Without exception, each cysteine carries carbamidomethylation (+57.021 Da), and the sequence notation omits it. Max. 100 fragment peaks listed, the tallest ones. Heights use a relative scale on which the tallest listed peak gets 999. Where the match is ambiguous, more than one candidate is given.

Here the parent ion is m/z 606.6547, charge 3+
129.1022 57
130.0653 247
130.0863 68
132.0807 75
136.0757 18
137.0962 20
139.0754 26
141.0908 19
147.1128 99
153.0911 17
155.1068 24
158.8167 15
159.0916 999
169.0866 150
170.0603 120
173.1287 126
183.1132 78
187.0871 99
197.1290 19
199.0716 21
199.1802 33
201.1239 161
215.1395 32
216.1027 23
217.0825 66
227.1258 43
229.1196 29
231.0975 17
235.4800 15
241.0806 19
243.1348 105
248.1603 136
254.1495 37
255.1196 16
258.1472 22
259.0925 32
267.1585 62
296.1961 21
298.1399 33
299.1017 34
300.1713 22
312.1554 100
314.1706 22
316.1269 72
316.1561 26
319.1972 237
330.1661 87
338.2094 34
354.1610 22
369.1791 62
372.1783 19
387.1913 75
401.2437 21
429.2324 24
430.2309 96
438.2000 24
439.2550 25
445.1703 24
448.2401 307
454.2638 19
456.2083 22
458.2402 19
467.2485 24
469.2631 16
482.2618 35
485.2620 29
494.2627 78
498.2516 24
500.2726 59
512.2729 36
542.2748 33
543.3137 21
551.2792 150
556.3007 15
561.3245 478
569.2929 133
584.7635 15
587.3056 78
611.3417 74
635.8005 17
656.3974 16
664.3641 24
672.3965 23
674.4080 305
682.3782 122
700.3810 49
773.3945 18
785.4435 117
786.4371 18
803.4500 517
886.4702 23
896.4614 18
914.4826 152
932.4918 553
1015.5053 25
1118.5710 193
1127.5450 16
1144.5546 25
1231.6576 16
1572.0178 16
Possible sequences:
1) LSEVASLWEELLEATK (confidence 0.99)
Modified residues: none | Formula: C82H132N18O28 | Monoisotopic mass: 1816.9458 Da | Explained intensity: 76% | Bond coverage: 14 of 15 | Protein: Spectrin alpha chain, erythrocytic 1 (SPTA1, P02549) | Residues: 662-677 | Precursor neutral mass: 1816.942 Da | Residues whose order the peaks leave open: L1-S2
Fragment assignments:
129.1022 y1-H2O
130.0863 y1-NH3
147.1128 y1
159.0916 imm(W)
173.1287 a2
183.1132 b2-H2O
199.0716 int(SE-H2O)
201.1239 b2
215.1395 int(EL-CO)
217.0825 int(SE)
229.1196 int(EV)
231.0975 int(EE-CO)
241.0806 int(EE-H2O)
243.1348 int(EL)
248.1603 y2
258.1472 int(VAS)
259.0925 int(EE)
300.1713 int(LW)
312.1554 b3-H2O
314.1706 int(LEA)
316.1269 int(WE)
319.1972 y3
330.1661 b3
372.1783 int(EEL)
429.2324 b4
430.2309 y4-H2O
445.1703 int(WEE)
448.2401 y4
458.2402 y8-NH3^2
482.2618 b5-H2O
485.2620 int(EELL)
500.2726 b5
543.3137 y5-H2O
551.2792 y9-NH3^2
561.3245 y5
569.2929 b6-H2O
587.3056 b6
656.3974 y6-H2O
672.3965 a7
674.4080 y6
682.3782 b7-H2O
700.3810 b7
785.4435 y7-H2O
803.4500 y7
886.4702 b8
914.4826 y8-H2O
932.4918 y8
1015.5053 b9
1118.5710 y9
1144.5546 b10
1231.6576 y10

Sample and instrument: The analysed material came from Homo sapiens. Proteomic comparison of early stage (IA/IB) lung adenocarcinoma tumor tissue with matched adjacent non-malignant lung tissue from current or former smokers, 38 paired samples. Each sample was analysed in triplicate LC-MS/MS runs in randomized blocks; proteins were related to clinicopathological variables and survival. Experimental condition: material: lung tissue; clinical group: adjacent non-malignant lung tissue; method: nanoLC-MS/MS, Q Exactive Plus, data-dependent, label-free. Digestion of the proteins employed trypsin. Fragmentation type: HCD.